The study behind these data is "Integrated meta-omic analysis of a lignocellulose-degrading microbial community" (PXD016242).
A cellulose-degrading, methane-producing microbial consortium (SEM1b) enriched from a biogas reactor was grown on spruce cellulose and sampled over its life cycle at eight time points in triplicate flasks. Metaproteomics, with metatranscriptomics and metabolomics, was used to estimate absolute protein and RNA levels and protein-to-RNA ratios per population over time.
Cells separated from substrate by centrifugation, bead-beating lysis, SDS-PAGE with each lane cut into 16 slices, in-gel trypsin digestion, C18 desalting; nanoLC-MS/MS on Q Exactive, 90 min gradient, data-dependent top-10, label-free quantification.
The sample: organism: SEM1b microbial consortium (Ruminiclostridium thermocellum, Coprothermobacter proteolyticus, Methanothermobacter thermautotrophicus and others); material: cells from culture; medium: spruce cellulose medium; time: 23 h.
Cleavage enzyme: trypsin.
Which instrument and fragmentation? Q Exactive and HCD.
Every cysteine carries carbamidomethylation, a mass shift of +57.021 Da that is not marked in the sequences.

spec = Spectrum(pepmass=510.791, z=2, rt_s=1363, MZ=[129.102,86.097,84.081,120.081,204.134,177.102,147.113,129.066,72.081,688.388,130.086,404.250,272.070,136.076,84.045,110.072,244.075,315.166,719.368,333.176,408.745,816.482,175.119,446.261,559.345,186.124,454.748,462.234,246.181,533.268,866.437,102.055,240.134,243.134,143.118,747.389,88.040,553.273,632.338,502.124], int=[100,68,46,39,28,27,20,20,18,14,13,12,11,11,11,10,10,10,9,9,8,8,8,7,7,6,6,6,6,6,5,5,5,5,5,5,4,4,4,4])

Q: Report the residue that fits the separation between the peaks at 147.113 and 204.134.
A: Difference 57.021, in line with glycine (G) (residue mass 57.021).

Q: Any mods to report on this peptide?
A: No modifications to list.

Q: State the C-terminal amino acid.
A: Lysine, i.e. K.

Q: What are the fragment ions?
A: y1 = 147.113; y2 = 204.134; y3 = 333.176; y4 = 446.261; y5 = 559.345; y6 = 688.388; y7 = 816.482; y7 2+ = 408.745; b4 = 462.234; y1-H2O = 129.102; y1-NH3 = 130.086; y2-H2O = 186.124; y3-H2O = 315.166; a2 = 177.102; internal EI = 243.134; imm(E-H2O) = 84.045; imm(K-NH3) = 84.081; imm(L/I) = 86.097; imm(E) = 102.055; imm(F) = 120.081

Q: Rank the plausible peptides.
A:
1. GFKEIIEGK	99%

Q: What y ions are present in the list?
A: y1, y2, y3, y4, y5, y6 and y7.

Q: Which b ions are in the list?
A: b4.

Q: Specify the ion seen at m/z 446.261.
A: m/z 446.261 corresponds to y4, i.e. the last 4 residues (IEGK), charge 1+.

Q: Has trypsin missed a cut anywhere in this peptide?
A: missed=1; after K3.